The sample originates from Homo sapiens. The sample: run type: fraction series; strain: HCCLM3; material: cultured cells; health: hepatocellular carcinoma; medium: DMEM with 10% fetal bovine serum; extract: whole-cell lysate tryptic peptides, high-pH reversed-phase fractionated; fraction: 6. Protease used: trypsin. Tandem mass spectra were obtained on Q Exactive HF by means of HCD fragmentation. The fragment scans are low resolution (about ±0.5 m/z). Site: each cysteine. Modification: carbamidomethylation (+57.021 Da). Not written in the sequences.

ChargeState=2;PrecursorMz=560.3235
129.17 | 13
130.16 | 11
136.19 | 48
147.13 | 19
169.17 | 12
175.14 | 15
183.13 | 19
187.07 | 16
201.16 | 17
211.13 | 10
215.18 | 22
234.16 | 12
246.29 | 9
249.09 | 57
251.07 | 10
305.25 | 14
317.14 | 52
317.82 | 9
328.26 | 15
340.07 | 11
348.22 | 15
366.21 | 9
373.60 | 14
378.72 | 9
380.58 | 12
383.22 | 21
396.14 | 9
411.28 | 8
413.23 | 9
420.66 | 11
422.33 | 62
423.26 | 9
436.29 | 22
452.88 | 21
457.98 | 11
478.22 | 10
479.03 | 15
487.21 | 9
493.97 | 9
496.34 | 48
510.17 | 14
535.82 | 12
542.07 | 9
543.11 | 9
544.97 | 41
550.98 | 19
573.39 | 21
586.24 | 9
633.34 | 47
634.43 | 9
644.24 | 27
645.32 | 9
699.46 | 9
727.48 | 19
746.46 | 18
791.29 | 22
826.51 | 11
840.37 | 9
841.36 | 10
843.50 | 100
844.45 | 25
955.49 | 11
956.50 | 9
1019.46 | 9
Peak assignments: 175.14 y1 +R, 246.29 y2 +A, 383.22 y3 +H, 496.34 y4 +L, 633.34 y5 +H, 317.14 y5++, 746.46 y6 +L, 843.50 y7 +P, 422.33 y7++, 479.03 y8++ +I, 487.21 b4, 366.21 y3-NH3, 826.51 y7-NH3, 249.09 a2, 634.43 y5 isotope, 844.45 y7 isotope
Match: YIPLHLHAR
ID confidence: 0.99
Modified residues: none; Theoretical neutral mass: 1118.6349 Da; Precursor error: -2.2 ppm; Backbone bonds with an ion: 8 of 8; Precursor neutral mass: 1118.632 Da